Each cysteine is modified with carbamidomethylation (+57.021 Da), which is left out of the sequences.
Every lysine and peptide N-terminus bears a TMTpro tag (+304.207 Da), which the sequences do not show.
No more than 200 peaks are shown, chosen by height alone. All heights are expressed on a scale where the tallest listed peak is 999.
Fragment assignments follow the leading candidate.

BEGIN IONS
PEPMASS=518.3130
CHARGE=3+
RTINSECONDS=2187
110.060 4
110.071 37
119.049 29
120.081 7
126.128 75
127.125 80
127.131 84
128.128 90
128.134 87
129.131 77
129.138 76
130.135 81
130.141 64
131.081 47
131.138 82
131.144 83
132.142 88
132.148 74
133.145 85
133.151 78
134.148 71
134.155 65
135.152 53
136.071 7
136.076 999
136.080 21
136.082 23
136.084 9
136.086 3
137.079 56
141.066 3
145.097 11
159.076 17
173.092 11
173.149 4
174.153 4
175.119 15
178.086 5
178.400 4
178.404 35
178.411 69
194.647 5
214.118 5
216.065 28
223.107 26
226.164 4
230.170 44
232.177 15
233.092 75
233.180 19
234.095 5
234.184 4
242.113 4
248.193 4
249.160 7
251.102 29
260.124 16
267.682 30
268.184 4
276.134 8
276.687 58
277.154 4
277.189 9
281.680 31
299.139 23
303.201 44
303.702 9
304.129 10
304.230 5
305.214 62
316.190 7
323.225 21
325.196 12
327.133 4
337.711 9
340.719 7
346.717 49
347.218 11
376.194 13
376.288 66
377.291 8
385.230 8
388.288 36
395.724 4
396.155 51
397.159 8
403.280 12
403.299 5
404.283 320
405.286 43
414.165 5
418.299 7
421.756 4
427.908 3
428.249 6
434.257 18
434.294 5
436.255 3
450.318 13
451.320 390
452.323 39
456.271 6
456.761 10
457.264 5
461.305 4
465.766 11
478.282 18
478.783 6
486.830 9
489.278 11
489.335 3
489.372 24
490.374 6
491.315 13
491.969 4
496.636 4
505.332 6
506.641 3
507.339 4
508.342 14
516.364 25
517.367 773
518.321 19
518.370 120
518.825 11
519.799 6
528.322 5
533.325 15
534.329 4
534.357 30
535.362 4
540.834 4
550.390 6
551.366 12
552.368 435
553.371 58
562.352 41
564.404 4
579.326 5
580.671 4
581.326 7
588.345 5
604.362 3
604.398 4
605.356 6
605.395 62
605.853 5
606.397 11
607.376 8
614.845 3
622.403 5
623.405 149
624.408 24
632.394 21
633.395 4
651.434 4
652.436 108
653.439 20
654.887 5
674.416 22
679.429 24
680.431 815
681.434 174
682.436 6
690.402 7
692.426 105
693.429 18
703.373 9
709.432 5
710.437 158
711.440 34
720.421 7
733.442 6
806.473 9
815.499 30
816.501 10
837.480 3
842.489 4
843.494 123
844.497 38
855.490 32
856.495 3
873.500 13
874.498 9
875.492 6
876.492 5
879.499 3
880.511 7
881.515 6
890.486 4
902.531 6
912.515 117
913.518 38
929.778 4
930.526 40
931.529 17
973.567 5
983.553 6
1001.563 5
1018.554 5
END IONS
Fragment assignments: 451.32: y1 +K | 226.16: y1 2+ | 552.37: y2 +T | 276.69: y2 2+ | 623.41: y3 +A | 710.44: y4 +S | 873.50: y5 +Y | 404.28: b1 +V | 680.43: b3 +LY | 843.49: b4 +Y | 930.53: b5 +S | 1001.56: b6 +A | 434.29: y1-NH3 | 534.36: y2-H2O | 267.68: y2-H2O 2+ | 605.40: y3-H2O | 303.20: y3-H2O 2+ | 692.43: y4-H2O | 346.72: y4-H2O 2+ | 855.49: y5-H2O | 428.25: y5-H2O 2+ | 1018.55: y6-H2O | 912.52: b5-H2O | 983.55: b6-H2O | 376.29: a1 | 489.37: a2 | 652.44: a3 | 815.50: a4 | 902.53: a5 | 973.57: a6 | 131.08: internal SA-CO | 141.07: internal SA-H2O | 145.10: internal AT-CO | 159.08: internal SA | 173.09: internal AT | 223.11: internal YS-CO | 233.09: internal YS-H2O | 242.11: internal SAT-H2O | 249.16: internal LY-CO | 251.10: internal YS | 260.12: internal SAT | 277.15: internal LY | 299.14: internal YY-CO | 327.13: internal YY | 396.16: internal YYS-H2O | 414.17: internal YYS | 136.08: imm Y | 305.21: whole tag | 126.13: reporter ion | 127.13: reporter ion | 127.13: reporter ion | 128.13: reporter ion | 128.13: reporter ion | 129.13: reporter ion | 129.14: reporter ion | 130.14: reporter ion | 130.14: reporter ion | 131.14: reporter ion | 131.14: reporter ion | 132.14: reporter ion | 132.15: reporter ion | 133.15: reporter ion | 133.15: reporter ion | 134.15: reporter ion | 134.16: reporter ion | 135.15: reporter ion | 234.10: internal YS-H2O M+1 | 268.18: y2-H2O 2+ M+1 | 277.19: y2 2+ M+1 | 303.70: y3-H2O 2+ M+1 | 347.22: y4-H2O 2+ M+1 | 377.29: a1 M+1 | 397.16: internal YYS-H2O M+1 | 405.29: b1 M+1 | 452.32: y1 M+1 | 490.37: a2 M+1 | 535.36: y2-H2O M+1 | 553.37: y2 M+1 | 606.40: y3-H2O M+1 | 624.41: y3 M+1 | 653.44: a3 M+1 | 681.43: b3 M+1 | 682.44: b3 M+2 | 693.43: y4-H2O M+1 | 711.44: y4 M+1 | 816.50: a4 M+1 | 844.50: b4 M+1 | 856.50: y5-H2O M+1 | 874.50: y5 M+1 | 913.52: b5-H2O M+1 | 931.53: b5 M+1
Peptide: VLYYSATK - very high
Mods: only the fixed ones
Precursor error: +0.9 ppm
Intensity explained: 76%
Bonds covered: 6 of 7
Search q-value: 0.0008
Protein's organism: Homo sapiens
Measured neutral mass: 1551.917 Da
Order taken from the database: L2-Y3

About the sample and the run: Sampled organism(s): Homo sapiens. The sample: strain: HCT116; material: cell lysate; extract: soluble fraction after 48-58 °C heat gradient; multiplexed treatments: water control, O-acetyl-ADP-ribose, ADP-ribose, nicotinamide, NAD, AMP (1 mM each). Peptides were generated by digestion with trypsin. Data were collected with HCD fragmentation on Orbitrap Fusion Lumos.